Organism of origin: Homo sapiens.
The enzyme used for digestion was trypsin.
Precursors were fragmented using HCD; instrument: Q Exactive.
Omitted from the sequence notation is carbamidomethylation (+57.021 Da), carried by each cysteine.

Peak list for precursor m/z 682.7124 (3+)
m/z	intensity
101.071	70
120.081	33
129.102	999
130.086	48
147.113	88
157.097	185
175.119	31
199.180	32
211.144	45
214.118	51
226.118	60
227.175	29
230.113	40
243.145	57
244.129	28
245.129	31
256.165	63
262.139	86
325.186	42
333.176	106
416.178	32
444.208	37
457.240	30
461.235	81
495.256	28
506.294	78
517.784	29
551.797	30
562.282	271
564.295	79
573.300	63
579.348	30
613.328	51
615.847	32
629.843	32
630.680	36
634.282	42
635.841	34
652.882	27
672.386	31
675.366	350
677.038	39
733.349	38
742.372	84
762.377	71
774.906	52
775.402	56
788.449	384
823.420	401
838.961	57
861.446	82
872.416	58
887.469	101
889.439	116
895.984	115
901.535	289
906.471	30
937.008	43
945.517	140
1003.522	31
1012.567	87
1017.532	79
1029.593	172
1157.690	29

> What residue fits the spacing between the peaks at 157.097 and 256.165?
The residue matching the gap of 99.068 is valine (V), residue mass 99.068.

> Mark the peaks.
147.113 -> y1, 262.139 -> y2, 333.176 -> y3, 461.235 -> y4, 562.282 -> y5, 675.366 -> y6, 788.449 -> y7, 901.535 -> y8, 1029.593 -> y9, 1157.690 -> y10, 579.348 -> y10 2+, 652.882 -> y11 2+, 838.961 -> y14 2+, 895.984 -> y15 2+, 945.517 -> y16 2+, 630.680 -> y16 3+, 157.097 -> b2, 256.165 -> b3, 613.328 -> b6, 742.372 -> b7, 889.439 -> b8, 1017.532 -> b9, 573.300 -> b10 2+, 629.843 -> b11 2+, 130.086 -> y1-NH3, 244.129 -> y2-H2O, 444.208 -> y4-NH3, 1012.567 -> y9-NH3, 506.294 -> y9-H2O 2+, 887.469 -> y15-NH3 2+, 937.008 -> y16-NH3 2+, 872.416 -> b8-NH3, 564.295 -> b10-H2O 2+, 129.102 -> a2, 861.446 -> a8, 677.038 -> precursor-NH3 3+, 199.180 -> internal LL-CO, 214.118 -> internal VN, 227.175 -> internal LL, 230.113 -> internal TQ, 243.145 -> internal NK, 416.178 -> internal TQAD, 457.240 -> internal VNKD, 101.071 -> imm. Q, 120.081 -> imm. F

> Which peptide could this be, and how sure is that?
GVVNKDEFKQLLLTQADK
Confidence in the match: 0.99